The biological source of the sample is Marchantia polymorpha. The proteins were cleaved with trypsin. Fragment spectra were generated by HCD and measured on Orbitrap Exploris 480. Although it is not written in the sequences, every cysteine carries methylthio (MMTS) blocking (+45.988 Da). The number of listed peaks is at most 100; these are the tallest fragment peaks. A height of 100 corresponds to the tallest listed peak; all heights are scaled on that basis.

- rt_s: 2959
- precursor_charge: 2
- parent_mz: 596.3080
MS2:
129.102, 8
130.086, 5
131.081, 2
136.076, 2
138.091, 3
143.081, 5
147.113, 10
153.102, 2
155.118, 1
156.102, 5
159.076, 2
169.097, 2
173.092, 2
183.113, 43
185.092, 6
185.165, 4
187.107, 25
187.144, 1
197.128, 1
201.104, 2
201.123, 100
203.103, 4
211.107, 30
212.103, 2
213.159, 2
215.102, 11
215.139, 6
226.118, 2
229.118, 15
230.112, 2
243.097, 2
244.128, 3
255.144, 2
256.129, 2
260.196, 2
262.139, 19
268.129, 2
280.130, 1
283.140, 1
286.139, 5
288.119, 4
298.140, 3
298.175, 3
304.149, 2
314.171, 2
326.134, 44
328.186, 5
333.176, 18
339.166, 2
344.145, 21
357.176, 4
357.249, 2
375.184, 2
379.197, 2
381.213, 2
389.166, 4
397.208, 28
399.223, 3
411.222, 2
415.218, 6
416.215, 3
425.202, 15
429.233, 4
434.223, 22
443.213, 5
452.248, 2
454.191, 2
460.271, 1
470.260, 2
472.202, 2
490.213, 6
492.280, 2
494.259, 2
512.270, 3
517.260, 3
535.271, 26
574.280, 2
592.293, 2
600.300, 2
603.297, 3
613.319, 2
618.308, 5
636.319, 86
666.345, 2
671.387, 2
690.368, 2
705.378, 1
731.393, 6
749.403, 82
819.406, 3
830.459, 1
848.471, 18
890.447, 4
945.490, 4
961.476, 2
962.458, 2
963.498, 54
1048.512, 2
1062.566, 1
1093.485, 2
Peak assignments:
  147.113 y1
  262.139 y2
  333.176 y3
  434.223 y4
  535.271 y5
  636.319 y6
  749.403 y7
  848.471 y8
  963.498 y9
  1062.566 y10
  229.118 b2
  344.145 b3
  443.213 b4
  129.102 y1-H2O
  130.086 y1-NH3
  244.128 y2-H2O
  416.215 y4-H2O
  517.260 y5-H2O
  618.308 y6-H2O
  731.393 y7-H2O
  830.459 y8-H2O
  945.490 y9-H2O
  211.107 b2-H2O
  326.134 b3-H2O
  425.202 b4-H2O
  201.123 a2
  415.218 a4
  173.092 TA internal
  185.092 TT-H2O internal
  185.165 VI-CO internal
  187.107 VD-CO internal
  187.144 IT-CO internal
  197.128 IT-H2O internal
  203.103 TT internal
  213.159 VI internal
  215.102 VD internal
  215.139 IT internal
  286.139 TTT-H2O internal
  288.119 TAD internal
  304.149 TTT internal
  314.171 VDV internal
  328.186 DVI internal
  375.184 TTTA internal
  389.166 TTAD internal
  429.233 DVIT internal
Peptide call: EVDVITTTADK
Estimated probability: 0.99
Not ruled out: nothing close
Share of listed intensity explained: 78% | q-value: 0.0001 | From protein: Uncharacterized protein (MARPO_0081s0068, A0A2R6WKH0) | Stretches of unproven order: none